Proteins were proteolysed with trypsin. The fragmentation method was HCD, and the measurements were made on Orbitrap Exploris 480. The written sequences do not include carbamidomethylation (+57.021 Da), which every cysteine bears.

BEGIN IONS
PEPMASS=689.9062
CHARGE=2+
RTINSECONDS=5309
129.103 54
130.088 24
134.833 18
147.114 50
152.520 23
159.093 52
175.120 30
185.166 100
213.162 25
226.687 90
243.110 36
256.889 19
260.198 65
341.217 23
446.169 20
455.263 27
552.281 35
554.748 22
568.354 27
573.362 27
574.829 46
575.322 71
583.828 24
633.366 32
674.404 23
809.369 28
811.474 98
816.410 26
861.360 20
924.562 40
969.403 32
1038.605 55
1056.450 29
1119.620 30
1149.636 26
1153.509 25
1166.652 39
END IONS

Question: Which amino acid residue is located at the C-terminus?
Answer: Lysine, K.

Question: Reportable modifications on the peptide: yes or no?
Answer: No, nothing to report.

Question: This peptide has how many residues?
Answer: A total of 12 residues.

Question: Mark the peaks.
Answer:
- 147.114: y1
- 260.198: y2
- 573.362: y5
- 674.404: y6
- 811.474: y7
- 924.562: y8
- 1038.605: y9
- 1166.652: y10
- 583.828: y10++
- 633.366: y11++
- 213.162: b2
- 341.217: b3
- 455.263: b4
- 568.354: b5
- 1119.620: b10
- 129.103: y1-H2O
- 130.088: y1-NH3
- 1149.636: y10-NH3
- 574.829: y10-H2O++
- 575.322: y10-NH3++
- 185.166: a2
- 243.110: int. QN

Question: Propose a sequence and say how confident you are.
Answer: LVQNIHTLAELK
Est. probability: 99%